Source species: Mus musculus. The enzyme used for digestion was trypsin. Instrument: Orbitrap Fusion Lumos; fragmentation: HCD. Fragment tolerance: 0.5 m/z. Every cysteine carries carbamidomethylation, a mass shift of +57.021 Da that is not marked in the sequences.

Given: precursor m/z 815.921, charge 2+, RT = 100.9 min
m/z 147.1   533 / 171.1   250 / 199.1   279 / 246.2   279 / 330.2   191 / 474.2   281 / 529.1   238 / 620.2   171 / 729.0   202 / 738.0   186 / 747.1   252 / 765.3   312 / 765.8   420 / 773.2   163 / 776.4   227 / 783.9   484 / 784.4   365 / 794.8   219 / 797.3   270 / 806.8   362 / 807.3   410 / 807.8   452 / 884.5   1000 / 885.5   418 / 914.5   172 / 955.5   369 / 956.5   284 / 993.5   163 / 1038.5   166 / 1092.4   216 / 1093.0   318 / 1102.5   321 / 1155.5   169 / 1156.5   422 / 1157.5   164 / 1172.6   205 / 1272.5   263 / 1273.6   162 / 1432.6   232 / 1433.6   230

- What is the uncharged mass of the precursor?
  Subtract 1.00728 from the m/z and multiply the result by 2: 1629.827 Da.

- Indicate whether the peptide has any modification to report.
  Yes. The peptide carries the following: oxidation on M6.

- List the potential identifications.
  TPSNEM(ox)APVTIDLVK (prob. 99%)

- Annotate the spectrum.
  {"147.1": "y(1)", "171.1": "a(2)", "199.1": "b(2)", "246.2": "y(2)", "474.2": "y(4)", "529.1": "b(5)", "747.1": "b(7)", "765.8": "y(14)++", "806.8": "precursor-H2O++", "807.8": "precursor-NH3++", "884.5": "y(8)", "885.5": "y(8) isotope", "955.5": "y(9)", "956.5": "y(9) isotope", "1102.5": "y(10)", "1272.5": "b(12)", "1273.6": "b(12) isotope", "1432.6": "y(13)", "1433.6": "y(13) isotope"}